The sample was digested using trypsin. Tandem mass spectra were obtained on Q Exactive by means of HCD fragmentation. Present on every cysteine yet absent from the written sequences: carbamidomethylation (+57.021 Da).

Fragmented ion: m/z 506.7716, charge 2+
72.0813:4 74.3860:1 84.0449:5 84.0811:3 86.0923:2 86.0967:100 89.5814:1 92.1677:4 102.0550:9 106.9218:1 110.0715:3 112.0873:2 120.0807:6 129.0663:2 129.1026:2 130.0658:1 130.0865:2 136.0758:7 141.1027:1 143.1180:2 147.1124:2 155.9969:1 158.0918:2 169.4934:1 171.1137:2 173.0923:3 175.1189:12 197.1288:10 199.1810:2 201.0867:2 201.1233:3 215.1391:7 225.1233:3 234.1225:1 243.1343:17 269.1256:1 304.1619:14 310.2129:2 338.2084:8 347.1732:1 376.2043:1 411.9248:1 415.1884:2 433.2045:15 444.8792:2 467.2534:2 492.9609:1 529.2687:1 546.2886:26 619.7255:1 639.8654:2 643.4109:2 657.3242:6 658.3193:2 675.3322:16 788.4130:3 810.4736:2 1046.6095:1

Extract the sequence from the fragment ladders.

Charge 2+ and m/z 506.7716 put the neutral mass of the precursor at 1011.529 Da.

y ions in order from the C-terminus, measured from water plus a proton (19.018):
y1 175.1189: +156.1011 = R
y2 304.1619: +129.0430 = E
y3 433.2045: +129.0426 = E
y4 546.2886: +113.0841 = L/I
y5 675.3322: +129.0436 = E
y6 788.4130: +113.0808 = L/I
Interval from the last y ion to the full peptide (MH+): 224.12 = unidentified residues

b ions, from the N-terminus, starting at a proton (1.007):
b 225.1233: +224.1160 = unidentified residues
b 338.2084: +113.0851 = L/I
b 467.2534: +129.0450 = E

Sequence with mass gaps: <224.1160>LELEER. Mass does not tell L from I, so L stands for either.

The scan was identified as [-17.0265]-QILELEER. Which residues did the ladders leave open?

- [-17.0265]-QI: calculated 224.116, observed 224.1160
The peptide's calculated mass is 1011.524 Da.

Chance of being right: 99%
Fragment assignments:
84.0449 → a1
86.0967 → imm. L/I
102.0550 → imm. E
112.0873 → imm. R-NH3
158.0918 → y1-NH3
175.1189 → y1
197.1288 → a2
215.1391 → internal LE-CO
225.1233 → b2
243.1343 → internal LE
304.1619 → y2
310.2129 → a3
338.2084 → b3
433.2045 → y3
467.2534 → b4
546.2886 → y4
657.3242 → y5-H2O
675.3322 → y5
788.4130 → y6